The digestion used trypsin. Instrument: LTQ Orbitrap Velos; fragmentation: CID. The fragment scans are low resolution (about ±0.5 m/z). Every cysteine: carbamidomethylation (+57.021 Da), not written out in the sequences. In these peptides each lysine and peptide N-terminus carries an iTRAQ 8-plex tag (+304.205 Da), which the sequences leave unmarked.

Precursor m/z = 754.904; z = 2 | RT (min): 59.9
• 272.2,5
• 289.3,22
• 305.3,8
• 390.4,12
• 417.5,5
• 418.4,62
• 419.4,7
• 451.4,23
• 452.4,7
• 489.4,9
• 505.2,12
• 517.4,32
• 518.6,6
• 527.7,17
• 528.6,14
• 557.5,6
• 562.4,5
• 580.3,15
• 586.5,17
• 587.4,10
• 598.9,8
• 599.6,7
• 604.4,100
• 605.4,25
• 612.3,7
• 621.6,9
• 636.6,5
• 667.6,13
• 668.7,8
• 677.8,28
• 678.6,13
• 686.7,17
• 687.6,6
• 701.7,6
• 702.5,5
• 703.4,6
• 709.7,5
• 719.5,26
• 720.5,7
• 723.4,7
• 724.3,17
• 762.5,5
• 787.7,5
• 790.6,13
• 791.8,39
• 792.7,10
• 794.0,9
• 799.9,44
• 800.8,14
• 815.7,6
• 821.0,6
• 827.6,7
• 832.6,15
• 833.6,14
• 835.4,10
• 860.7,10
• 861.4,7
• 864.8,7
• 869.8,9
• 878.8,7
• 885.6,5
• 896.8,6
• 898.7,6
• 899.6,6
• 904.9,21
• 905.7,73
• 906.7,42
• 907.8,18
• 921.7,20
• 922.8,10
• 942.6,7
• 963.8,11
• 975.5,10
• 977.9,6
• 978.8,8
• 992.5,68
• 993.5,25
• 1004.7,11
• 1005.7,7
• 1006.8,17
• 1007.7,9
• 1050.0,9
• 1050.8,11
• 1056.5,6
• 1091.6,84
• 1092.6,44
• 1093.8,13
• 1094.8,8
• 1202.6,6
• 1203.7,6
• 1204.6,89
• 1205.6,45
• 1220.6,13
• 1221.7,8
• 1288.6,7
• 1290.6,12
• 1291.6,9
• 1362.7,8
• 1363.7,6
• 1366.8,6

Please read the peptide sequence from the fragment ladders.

A precursor at m/z 754.904 with charge 2+ means a neutral mass of 1507.793 Da.

Reading from the C-terminal end, the y series starts at water plus a proton (19.018):
y2 289.3: +270.3 = a gap, perhaps N + R
y? 604.4: +315.1 = a gap, perhaps E + W
y? 719.5: +115.1 = D
y? 832.6: +113.1 = L/I
y? 992.5: +159.9 = C(+57.02)
y? 1091.6: +99.1 = V
Whole peptide (MH+) minus the last y ion: 417.2 = L/I with the terminal +304.21

We read the b series from the N-terminus, starting from a proton (1.007):
b1 418.4: +417.4 = L/I with the terminal +304.21
b2 517.4: +99.0 = V
b4 790.6: +273.2 = a gap, perhaps C(+57.02) + L/I, or S + W
b5 905.7: +115.1 = D
b6 1004.7: +99.0 = V

Across the two ladders, b 1004.7 to the complement of y 289.3: 215.8 = a gap, perhaps D + T, or E + S

From these steps alone: LVCLDV[gap 215.8][gap 270.3]. L = Leu or Ile.

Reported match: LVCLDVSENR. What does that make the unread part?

SE accounts for the 215.8 gap (calc. 216.075).
NR accounts for the 270.3 gap (calc. 270.144).
The peptide's calculated mass is 1507.797 Da.

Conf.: almost certain
Interpreted peaks: y2-NH3 at 272.2, y2 at 289.3, a1 at 390.4, b1 at 418.4, b1 iso1 at 419.4, a2 at 489.4, b2 at 517.4, b2 iso1 at 518.6, y5 at 604.4, y5 iso1 at 605.4, y6 at 719.5, y6 iso1 at 720.5, a4 at 762.5, b4 at 790.6, y7 at 832.6, b5 at 905.7, b5 iso1 at 906.7, y8-NH3 at 975.5, y8 at 992.5, y8 iso1 at 993.5, b6 at 1004.7, b6 iso1 at 1005.7, y9 at 1091.6, y9 iso1 at 1092.6